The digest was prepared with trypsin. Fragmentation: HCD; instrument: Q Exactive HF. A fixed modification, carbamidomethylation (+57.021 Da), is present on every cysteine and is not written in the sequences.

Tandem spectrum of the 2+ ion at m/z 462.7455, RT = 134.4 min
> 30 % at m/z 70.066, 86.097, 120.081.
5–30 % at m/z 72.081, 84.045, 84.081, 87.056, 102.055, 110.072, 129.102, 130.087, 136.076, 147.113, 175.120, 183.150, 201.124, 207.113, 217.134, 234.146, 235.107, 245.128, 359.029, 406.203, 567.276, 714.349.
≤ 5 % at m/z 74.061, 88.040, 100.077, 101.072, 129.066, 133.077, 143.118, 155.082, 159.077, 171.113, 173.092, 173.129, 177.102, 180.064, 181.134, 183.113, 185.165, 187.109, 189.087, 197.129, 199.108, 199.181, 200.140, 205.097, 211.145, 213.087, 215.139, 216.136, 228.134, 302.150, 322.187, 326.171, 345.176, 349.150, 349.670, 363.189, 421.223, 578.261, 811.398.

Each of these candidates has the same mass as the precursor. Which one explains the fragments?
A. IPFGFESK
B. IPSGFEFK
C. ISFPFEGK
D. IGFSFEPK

A = IPFGFESK.

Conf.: 99%
What each peak is: 70.066 (imm(P)), 84.045 (imm(E-H2O)), 84.081 (imm(K-NH3)), 86.097 (imm(L/I)), 102.055 (imm(E)), 120.081 (imm(F)), 129.102 (y1-H2O), 130.087 (y1-NH3), 147.113 (y1), 177.102 (FG-CO internal), 183.150 (a2), 205.097 (FG internal), 211.145 (b2), 216.136 (y2-H2O), 217.134 (PF-CO internal), 234.146 (y2), 245.128 (PF internal), 302.150 (PFG internal), 345.176 (y3-H2O), 363.189 (y3), 406.203 (y7(2+)), 567.276 (y5), 578.261 (PFGFE internal), 714.349 (y6), 811.398 (y7)